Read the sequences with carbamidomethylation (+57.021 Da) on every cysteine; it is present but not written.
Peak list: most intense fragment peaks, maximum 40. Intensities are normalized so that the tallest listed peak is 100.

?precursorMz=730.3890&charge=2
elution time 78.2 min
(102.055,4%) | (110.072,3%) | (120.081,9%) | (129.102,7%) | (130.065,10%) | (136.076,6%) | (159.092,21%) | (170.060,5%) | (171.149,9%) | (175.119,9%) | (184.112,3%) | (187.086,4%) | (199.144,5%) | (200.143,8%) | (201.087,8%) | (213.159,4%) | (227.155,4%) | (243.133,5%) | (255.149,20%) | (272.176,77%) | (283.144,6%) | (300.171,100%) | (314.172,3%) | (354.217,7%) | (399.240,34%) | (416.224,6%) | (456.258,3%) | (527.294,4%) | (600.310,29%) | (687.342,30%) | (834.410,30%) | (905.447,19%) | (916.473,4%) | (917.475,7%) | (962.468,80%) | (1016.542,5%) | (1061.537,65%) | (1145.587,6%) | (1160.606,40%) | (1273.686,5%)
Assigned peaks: 175.12 y1 +R | 416.22 y4 +PSG | 600.31 y6 +PS | 687.34 y7 +S | 834.41 y8 +F | 905.45 y9 +A | 962.47 y10 +G | 1061.54 y11 +V | 1160.61 y12 +V | 1273.69 y13 +L | 300.17 b2 +WL | 399.24 b3 +V | 272.18 a2 | 171.15 internal VV-CO | 199.14 internal VV | 213.16 internal LV | 120.08 F immonium | 159.09 W immonium
Call: WLVVGAFSPSPSGR [confident]
Modifications: none
Mass error: +1.0 ppm
From protein: TssC1 N-terminal domain-containing protein (MXAN_0113, Q1DG27)
Protein positions: 21-34
Organism: Myxococcus xanthus
Measured neutral mass: 1458.763 Da
Stretches of unproven order: P9-S10, P11-G13

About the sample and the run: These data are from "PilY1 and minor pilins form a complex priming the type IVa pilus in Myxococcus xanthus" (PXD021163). This one is from Myxococcus xanthus DK 1622. Conditions of this sample: strain: DK1622 derivative. The digest was prepared with trypsin. Data acquired on Q Exactive.